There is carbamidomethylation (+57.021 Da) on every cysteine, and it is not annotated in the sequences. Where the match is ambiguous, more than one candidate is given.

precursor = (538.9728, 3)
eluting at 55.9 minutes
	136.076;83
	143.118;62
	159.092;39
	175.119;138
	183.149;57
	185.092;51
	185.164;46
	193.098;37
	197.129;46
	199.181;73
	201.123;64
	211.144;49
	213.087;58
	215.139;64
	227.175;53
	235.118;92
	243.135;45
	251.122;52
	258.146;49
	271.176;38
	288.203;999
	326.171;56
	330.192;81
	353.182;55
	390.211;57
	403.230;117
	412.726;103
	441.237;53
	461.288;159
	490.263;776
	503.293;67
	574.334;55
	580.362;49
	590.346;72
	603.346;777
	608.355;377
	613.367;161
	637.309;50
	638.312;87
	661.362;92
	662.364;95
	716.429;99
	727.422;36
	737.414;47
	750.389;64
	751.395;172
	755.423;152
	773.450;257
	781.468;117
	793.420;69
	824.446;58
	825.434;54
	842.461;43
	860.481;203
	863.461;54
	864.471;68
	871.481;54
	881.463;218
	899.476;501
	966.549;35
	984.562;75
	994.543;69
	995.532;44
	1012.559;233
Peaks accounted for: 175.119: y1 +R | 288.203: y2 +I | 403.230: y3 +D | 490.263: y4 +S | 603.346: y5 +I | 716.429: y6 +L | 773.450: y7 +G | 860.481: y8 +S | 235.118: b2 +HP | 461.288: b4 +II | 608.355: b5 +F | 755.423: b6 +F | 842.461: b7 +S | 899.476: b8 +G | 1012.559: b9 +L | 271.176: y2-NH3 | 330.192: b3-H2O | 590.346: b5-H2O | 737.414: b6-H2O | 824.446: b7-H2O | 412.726: b7-H2O^2+ | 881.463: b8-H2O | 441.237: b8-H2O^2+ | 994.543: b9-H2O | 580.362: a5 | 871.481: a8 | 984.562: a9 | 183.149: internal PI-CO | 199.181: internal II-CO | 201.123: internal IS | 211.144: internal PI | 227.175: internal II | 258.146: internal SGL
Peptide matches: {"HPIIFFSGLISDIR": "very strong, 99%"}
Modified residues: none
Monoisotopic mass: 1613.8930 Da
Error: +2.2 ppm
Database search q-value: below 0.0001
Protein: Melatonin-related receptor (GPR50, Q13585)
Organism: Homo sapiens
Observed mass: 1613.897 Da
Residues the ladder does not order: H1-P2

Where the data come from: Organism of origin: Homo sapiens. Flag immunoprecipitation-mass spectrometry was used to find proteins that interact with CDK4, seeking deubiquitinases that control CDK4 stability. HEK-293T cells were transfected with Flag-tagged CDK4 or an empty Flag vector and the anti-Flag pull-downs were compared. Experimental condition: strain: HEK-293T; material: cells; genotype: Flag-CDK4 overexpression; treatment: anti-Flag immunoprecipitation; time: 48 h after transfection; extract: Flag M2-agarose pull-down, SDS-PAGE. Proteolysis was carried out with trypsin. MS instrument: Orbitrap Fusion Lumos | fragmentation: HCD.